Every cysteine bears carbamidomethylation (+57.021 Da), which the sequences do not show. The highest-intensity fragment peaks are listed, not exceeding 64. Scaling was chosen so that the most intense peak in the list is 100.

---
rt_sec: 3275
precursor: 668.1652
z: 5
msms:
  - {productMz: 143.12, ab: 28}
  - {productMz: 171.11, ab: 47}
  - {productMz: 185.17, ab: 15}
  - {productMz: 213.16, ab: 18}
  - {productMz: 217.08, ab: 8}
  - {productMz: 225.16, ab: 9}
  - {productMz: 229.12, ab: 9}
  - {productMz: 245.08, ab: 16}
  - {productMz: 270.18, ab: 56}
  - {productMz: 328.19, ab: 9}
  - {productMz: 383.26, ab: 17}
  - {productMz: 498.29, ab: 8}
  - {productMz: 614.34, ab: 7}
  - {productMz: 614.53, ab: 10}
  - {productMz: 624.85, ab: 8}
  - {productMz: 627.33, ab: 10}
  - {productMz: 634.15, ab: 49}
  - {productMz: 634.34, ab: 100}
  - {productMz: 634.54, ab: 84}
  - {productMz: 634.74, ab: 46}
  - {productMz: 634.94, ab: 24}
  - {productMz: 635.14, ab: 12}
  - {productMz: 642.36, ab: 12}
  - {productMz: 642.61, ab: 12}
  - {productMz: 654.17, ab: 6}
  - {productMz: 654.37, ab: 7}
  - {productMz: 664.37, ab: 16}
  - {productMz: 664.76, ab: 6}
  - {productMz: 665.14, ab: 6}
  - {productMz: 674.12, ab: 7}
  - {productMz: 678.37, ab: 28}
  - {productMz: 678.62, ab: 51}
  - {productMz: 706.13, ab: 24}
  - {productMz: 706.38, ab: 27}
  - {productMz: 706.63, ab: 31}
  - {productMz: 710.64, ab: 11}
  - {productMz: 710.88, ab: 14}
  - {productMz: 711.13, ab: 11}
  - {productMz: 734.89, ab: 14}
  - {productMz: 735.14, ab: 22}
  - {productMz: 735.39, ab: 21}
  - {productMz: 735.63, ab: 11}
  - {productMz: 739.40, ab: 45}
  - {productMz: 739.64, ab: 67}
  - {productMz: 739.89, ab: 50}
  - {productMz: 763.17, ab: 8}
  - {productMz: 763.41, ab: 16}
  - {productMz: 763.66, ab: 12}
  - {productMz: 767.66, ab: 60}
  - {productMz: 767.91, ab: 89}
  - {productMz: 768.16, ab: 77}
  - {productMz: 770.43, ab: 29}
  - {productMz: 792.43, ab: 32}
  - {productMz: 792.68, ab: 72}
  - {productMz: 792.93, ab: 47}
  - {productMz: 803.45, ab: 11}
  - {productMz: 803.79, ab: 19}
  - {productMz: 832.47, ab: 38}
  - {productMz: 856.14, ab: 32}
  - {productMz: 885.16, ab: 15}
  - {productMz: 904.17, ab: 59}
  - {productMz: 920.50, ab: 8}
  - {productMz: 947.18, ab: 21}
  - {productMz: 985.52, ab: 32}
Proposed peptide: AVVLDEGSASVAELRPDSPAHVLLAALLHETR (prob. 90%)
Error: +1.8 ppm; Matched intensity: 41%; Backbone bonds with an ion: 11 of 31
Fragment annotation: a2 (143.12); b2 (171.11); b3 (270.18); int. VLD (328.19); b4 (383.26); b5 (498.29); b6 (627.33); y30 5+ (634.15); y30 5+ 13C (634.34); y30 5+ 13C2 (634.54); y30 5+ 13C3 (634.74); parent-NH3 5+ (664.76); y21 3+ (770.43); y22 3+ (803.45); y22 3+ 13C (803.79); y23 3+ (832.47); y24 3+ (856.14); y25 3+ (885.16); y26 3+ (904.17); y17 2+ (920.50); y27 3+ (947.18); y28 3+ (985.52)

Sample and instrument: Peptide fragmentation: HCD. These are synthetic peptides, not a digest.